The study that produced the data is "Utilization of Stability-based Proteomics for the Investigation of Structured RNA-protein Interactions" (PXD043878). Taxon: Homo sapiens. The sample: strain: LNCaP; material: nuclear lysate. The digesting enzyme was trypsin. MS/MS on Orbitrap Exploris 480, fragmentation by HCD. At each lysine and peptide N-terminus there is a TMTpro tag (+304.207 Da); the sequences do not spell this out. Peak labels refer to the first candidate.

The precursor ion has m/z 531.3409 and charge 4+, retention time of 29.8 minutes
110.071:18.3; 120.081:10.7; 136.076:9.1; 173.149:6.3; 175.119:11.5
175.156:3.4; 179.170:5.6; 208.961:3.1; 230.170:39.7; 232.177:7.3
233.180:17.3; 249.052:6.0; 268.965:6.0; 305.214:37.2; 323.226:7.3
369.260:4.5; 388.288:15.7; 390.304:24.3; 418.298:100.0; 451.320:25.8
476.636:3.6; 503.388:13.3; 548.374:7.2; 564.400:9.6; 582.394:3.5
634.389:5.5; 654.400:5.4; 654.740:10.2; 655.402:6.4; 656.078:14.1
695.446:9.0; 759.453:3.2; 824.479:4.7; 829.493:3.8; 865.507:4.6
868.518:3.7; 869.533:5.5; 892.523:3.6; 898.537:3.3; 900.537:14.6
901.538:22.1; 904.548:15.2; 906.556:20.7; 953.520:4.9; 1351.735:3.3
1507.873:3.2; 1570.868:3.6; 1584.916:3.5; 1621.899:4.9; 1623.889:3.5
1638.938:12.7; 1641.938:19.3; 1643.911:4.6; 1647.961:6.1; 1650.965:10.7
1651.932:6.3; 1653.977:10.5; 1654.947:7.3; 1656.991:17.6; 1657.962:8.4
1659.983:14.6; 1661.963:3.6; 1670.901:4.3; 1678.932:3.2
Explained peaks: 305.214 tag ion, 369.260 b1(2+), 451.320 y1, 476.636 b4(3+), 564.400 y2, 695.446 y3, 824.479 y4, 953.520 y5, 1653.977 b6-18
Ranking:
1) KKEEMLK 75%
2) KEKEMLK 10%
More than one peptide fits the precursor and some of the fragments.
Measured neutral mass: 2121.334 Da